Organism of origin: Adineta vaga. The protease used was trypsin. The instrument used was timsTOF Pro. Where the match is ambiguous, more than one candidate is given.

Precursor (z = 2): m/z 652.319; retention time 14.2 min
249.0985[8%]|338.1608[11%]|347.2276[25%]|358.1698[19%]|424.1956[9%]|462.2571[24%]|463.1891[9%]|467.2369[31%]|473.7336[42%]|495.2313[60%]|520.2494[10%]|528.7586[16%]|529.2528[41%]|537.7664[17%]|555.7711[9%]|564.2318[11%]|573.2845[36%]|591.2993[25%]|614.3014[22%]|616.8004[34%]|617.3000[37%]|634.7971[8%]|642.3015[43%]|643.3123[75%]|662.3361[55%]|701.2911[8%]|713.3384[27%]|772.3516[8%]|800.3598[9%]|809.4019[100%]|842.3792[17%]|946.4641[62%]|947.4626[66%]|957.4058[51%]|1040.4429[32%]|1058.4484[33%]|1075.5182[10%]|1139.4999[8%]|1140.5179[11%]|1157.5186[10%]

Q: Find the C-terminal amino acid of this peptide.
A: Residue: lysine (K).

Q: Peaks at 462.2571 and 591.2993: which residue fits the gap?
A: Gap: 129.0422 | Match: glutamate (E) | Residue mass: 129.0426

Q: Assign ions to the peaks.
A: 347.23 -> y3; 462.26 -> y4; 591.30 -> y5; 662.34 -> y6; 809.40 -> y7; 946.46 -> y8; 473.73 -> y8^2; 537.77 -> y9^2; 573.28 -> y10^2; 616.80 -> y11^2; 358.17 -> b4; 495.23 -> b5; 642.30 -> b6; 713.34 -> b7; 842.38 -> b8; 957.41 -> b9; 1058.45 -> b10; 1157.52 -> b11; 528.76 -> y9-H2O^2; 529.25 -> y9-NH3^2; 1040.44 -> b10-H2O; 1139.50 -> b11-H2O; 467.24 -> a5; 614.30 -> a6; 643.31 -> prec-H2O^2; 424.20 -> internal SAQH; 617.30 -> y11^2 isotope; 947.46 -> y8 isotope

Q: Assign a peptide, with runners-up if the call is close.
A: ASAQHFAEDTVK 0.99

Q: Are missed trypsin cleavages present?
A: No missed sites.

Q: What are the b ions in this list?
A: b4, b5, b6, b7, b8, b9, b10 and b11.